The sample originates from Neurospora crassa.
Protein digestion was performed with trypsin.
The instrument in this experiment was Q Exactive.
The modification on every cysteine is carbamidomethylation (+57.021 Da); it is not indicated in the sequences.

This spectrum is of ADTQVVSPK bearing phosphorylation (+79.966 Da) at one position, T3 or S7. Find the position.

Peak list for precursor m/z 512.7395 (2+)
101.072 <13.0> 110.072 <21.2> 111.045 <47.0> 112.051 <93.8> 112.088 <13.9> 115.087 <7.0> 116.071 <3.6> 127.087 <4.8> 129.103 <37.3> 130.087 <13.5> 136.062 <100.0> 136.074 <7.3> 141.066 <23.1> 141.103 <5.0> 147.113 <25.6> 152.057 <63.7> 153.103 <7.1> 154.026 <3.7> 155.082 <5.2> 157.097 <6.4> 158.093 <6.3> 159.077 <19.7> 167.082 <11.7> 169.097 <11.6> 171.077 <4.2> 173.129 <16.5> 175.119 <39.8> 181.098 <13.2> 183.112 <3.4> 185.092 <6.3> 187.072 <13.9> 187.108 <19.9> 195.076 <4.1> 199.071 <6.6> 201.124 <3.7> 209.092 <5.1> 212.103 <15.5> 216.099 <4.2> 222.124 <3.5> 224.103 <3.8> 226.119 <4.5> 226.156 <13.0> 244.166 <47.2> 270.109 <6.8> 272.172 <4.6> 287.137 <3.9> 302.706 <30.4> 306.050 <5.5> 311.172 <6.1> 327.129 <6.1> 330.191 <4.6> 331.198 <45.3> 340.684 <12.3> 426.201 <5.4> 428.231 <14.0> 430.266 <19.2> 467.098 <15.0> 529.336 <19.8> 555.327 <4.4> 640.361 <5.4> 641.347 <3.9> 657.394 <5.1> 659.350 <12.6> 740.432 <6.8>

A fit to y(3) at 331.198, y(4) at 430.266 and y(5) at 529.336 is obtained with T3 and not with S7. The answer is T3, corresponding to ADT(+79.97)QVVSPK.

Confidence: 99%
Matched peaks:
Q immonium: 101.072
y(1)-H2O: 129.103
y(1)-NH3: 130.087
y(1): 147.113
a(2): 159.077
b(2): 187.072
y(2)-H2O: 226.156
y(2): 244.166
b(3)-H3PO4: 270.109
y(3): 331.198
y(8)-H3PO4++: 428.231
y(4): 430.266
y(5): 529.336
y(6)-NH3: 640.361
y(6): 657.394
y(7)-H3PO4: 740.432